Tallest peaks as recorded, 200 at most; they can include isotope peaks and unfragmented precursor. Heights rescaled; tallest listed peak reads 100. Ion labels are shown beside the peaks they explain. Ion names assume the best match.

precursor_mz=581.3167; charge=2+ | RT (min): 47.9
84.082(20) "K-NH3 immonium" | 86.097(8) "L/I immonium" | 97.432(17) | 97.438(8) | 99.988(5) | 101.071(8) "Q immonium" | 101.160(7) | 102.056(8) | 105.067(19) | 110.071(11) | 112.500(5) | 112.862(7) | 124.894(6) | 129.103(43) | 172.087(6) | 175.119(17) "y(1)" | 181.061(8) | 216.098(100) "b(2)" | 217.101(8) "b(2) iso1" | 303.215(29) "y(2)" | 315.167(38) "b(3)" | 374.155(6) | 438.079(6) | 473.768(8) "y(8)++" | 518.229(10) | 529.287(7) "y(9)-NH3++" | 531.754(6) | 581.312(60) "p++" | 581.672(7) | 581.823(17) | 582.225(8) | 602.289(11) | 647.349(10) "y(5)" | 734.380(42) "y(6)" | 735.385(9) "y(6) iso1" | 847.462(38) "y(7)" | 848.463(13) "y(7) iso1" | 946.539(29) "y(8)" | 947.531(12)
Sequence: SQVLSQTDKR
Est. probability: 99%
Formula: C47H84N16O18; Calculated monoisotopic mass: 1160.6149 Da; Error: +3.4 ppm; Explained intensity: 65%; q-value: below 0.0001; Protein's organism: Mus musculus; Neutral mass: 1160.619 Da

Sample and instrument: The sample under study is from Mus musculus. Protease for the digest: trypsin. Recorded with HCD fragmentation (instrument: Q Exactive Plus).